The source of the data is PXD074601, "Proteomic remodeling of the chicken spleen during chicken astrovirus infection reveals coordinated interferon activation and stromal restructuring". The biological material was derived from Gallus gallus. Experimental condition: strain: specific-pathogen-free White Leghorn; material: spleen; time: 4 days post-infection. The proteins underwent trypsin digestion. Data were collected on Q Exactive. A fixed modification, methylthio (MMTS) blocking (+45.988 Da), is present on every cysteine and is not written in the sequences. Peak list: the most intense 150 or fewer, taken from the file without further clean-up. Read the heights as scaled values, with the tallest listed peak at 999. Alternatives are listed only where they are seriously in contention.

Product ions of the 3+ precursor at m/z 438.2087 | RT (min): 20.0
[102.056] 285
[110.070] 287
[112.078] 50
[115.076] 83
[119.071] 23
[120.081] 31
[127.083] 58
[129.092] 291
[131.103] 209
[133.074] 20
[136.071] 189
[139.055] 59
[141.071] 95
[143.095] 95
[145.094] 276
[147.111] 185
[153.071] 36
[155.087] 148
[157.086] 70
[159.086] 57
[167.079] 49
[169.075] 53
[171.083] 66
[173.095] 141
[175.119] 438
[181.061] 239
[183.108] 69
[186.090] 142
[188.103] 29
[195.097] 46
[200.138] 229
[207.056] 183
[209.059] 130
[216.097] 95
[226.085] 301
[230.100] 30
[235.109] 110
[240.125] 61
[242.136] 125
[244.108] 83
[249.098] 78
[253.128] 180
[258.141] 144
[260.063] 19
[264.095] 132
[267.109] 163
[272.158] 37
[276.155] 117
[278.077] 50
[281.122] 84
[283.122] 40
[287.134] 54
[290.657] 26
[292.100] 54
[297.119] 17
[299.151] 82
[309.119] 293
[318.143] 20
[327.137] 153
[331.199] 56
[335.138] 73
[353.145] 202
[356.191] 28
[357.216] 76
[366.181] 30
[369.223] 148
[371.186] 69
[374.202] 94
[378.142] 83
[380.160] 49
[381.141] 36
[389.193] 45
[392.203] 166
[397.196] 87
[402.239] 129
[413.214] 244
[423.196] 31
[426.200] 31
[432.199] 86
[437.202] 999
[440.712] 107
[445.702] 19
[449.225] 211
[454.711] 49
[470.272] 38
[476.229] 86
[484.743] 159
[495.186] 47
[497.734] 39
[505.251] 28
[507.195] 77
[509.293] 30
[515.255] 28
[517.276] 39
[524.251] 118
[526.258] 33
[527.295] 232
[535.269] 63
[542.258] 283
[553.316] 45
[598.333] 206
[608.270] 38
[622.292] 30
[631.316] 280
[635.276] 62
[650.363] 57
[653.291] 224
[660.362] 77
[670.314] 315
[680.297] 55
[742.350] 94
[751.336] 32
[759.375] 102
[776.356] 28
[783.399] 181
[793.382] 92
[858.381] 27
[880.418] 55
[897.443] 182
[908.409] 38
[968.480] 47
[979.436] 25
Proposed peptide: ENTANLQEHEK
Reliability: confident, 99%
Precursor error: -0.9 ppm; Intensity explained: 28%; Backbone bonds with an ion: 9 of 10; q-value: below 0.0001; Protein match: Laminin subunit alpha-4 (LAMA4, A0A8V0YSK9); Residues: 510-520; Taxon: Gallus gallus; Order not shown by the fragments: E1-N2
Ion assignments:
102.056: a1
110.070: immonium H
147.111: y1
216.097: a2
226.085: b2-H2O
276.155: y2
287.134: int NTA
356.191: int NLQ
392.203: y6 2+
413.214: y3
440.712: y7-NH3 2+
449.225: y7 2+
476.229: y8-NH3 2+
484.743: y8 2+
524.251: y4-H2O
526.258: y9-H2O 2+
535.269: y9 2+
542.258: y4
653.291: y5-NH3
670.314: y5
783.399: y6
880.418: y7-NH3
897.443: y7
968.480: y8